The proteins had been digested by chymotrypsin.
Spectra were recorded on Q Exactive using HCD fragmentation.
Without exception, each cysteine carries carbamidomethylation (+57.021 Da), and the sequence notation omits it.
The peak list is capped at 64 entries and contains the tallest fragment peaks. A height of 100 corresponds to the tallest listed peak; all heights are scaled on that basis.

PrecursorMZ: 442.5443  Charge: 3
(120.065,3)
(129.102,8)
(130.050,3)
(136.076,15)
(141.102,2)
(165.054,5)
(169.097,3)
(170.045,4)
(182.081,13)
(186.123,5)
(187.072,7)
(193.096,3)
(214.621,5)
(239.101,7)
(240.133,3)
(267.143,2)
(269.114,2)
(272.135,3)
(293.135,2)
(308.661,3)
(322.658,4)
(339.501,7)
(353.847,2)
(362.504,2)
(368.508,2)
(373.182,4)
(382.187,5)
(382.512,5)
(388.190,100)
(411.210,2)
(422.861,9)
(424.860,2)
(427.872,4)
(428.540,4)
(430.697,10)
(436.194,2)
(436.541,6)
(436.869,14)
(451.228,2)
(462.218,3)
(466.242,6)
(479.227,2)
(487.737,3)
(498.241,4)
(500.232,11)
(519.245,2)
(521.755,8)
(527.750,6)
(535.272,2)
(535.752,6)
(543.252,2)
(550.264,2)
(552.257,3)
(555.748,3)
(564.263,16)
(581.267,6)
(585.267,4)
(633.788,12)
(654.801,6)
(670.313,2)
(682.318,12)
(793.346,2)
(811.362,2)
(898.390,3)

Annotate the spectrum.
ion	m/z
y1	182.081
y2	239.101
y4	466.242
y5	581.267
y6	682.318
y7	811.362
y8	898.390
y9 2+	527.750
y10 2+	585.267
b2	272.135
b3 2+	214.621
b5 2+	322.658
b6 2+	373.182
b7 2+	430.697
y7-H2O	793.346
y9-NH3 2+	519.245
b3-NH3	411.210
b4-NH3	498.241
b8-NH3 2+	500.232
b9-NH3 2+	535.752
b10-NH3 2+	564.263
prec-H2O 3+	436.541
prec-NH3 3+	436.869
Imm-Y	136.076

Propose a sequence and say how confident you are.
#1 RDRSETDRAGY (99%)

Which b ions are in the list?
b2, b3, b5, b6 and b7.

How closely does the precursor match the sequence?
The theoretical m/z is 442.5446, which gives an error of -0.7 ppm.

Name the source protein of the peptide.
Probable ATP-dependent RNA helicase DDX17 (DDX17, Q92841), residues 603 to 613.